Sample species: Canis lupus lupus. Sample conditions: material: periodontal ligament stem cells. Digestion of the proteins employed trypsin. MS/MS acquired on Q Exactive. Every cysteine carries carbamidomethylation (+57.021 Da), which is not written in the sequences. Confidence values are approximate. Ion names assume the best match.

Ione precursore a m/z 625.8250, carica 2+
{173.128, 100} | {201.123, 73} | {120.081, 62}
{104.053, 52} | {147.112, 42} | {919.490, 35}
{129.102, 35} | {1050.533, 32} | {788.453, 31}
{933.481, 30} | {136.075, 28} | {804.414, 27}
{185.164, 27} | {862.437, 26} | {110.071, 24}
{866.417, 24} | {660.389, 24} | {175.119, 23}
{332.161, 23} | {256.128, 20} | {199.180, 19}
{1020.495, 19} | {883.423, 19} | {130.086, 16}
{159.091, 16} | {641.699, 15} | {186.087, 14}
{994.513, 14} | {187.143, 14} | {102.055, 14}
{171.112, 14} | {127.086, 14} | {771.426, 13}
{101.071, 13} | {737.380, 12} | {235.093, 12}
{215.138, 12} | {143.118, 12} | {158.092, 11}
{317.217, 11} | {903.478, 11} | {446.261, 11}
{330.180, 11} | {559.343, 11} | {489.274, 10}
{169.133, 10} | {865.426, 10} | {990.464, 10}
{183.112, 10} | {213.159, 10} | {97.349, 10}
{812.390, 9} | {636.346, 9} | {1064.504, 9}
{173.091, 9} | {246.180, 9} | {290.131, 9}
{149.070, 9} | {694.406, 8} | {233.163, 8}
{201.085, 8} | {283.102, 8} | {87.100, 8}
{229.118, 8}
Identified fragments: 101.071 = Q immonium, 102.055 = E immonium, 104.053 = M immonium, 129.102 = y1-H2O, 130.086 = y1-NH3, 147.112 = y1, 173.128 = a2, 183.112 = b2-H2O, 201.123 = b2, 246.180 = y2, 317.217 = y3, 332.161 = b3, 446.261 = y4, 559.343 = y5, 660.389 = y6, 771.426 = y7-NH3, 788.453 = y7, 919.490 = y8, 1050.533 = y9
Rank 1: SLMMQTLEAVK
P(correct): 0.90
Also possible: -
Molecular formula: C53H95N13O17S2
Theoretical neutral mass: 1249.6410 Da
Explained intensity: 44%
Cleavages seen: 9 of 10
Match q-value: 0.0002
From protein: Small ribosomal subunit protein uS7m (MRPS7, A0A8C0M861)
Precursor neutral mass: 1249.635 Da
Order not shown by the fragments: S1-L2